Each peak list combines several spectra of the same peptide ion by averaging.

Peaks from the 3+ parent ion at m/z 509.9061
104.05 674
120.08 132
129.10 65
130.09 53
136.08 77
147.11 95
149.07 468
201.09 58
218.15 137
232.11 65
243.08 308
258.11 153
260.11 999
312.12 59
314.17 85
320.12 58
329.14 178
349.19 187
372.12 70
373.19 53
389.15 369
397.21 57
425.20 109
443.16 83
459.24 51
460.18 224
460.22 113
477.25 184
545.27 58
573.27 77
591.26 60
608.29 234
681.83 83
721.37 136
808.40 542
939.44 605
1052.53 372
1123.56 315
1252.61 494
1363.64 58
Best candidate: MQEALM(ox)SLMQMAK - very strong, 99%
Molecular formula: C62H110N16O20S4
Protein's organism: Escherichia coli
Stretches of unproven order: M1-Q2
Peak annotations:
m/z 147.11: y(1)
m/z 218.15: y(2)
m/z 349.19: y(3)
m/z 477.25: y(4)
m/z 608.29: y(5)
m/z 721.37: y(6)
m/z 808.40: y(7)
m/z 260.11: b(2)
m/z 389.15: b(3)
m/z 460.18: b(4)
m/z 573.27: b(5)
m/z 129.10: y(1)-H2O
m/z 130.09: y(1)-NH3
m/z 459.24: y(4)-H2O
m/z 460.22: y(4)-NH3
m/z 591.26: y(5)-NH3
m/z 243.08: b(2)-NH3
m/z 372.12: b(3)-NH3
m/z 443.16: b(4)-NH3
m/z 232.11: a(2)
m/z 545.27: a(5)
m/z 201.09: int EA
m/z 258.11: int QE
m/z 314.17: int EAL
m/z 329.14: int QEA
m/z 373.19: int LMQ
m/z 104.05: imm. M

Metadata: Sample species: Escherichia coli. Peptides were fragmented with HCD.